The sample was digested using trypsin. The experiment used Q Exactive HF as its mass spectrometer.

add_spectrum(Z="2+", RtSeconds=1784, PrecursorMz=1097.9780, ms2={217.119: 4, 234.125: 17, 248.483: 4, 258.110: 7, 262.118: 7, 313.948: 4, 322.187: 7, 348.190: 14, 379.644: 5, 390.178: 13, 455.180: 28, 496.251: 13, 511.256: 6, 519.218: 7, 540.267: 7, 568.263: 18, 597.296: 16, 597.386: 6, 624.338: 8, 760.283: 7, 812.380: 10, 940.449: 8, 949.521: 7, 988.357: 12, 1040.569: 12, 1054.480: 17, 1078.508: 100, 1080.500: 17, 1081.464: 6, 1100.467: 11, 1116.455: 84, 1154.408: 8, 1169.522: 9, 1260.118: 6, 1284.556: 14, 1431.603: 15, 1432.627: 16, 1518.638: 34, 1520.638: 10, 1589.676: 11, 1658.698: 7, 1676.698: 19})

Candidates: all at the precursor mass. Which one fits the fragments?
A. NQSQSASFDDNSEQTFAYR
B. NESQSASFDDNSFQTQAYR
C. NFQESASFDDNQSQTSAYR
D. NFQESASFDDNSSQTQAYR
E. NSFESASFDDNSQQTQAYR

NFQESASFDDNQSQTSAYR, listed as C. b and y ions matched: 0 for A, 0 for B, 14 for C, 11 for D and 0 for E.

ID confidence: 90%
Annotated peaks: y4 at 496.251, y5 at 597.296, y7 at 812.380, y8 at 940.449, y9 at 1054.480, y10 at 1169.522, y11 at 1284.556, y12 at 1431.603, y13 at 1518.638, y14 at 1589.676, y15 at 1676.698, b2 at 262.118, b3 at 390.178, b4 at 519.218, y15-H2O at 1658.698, a2 at 234.125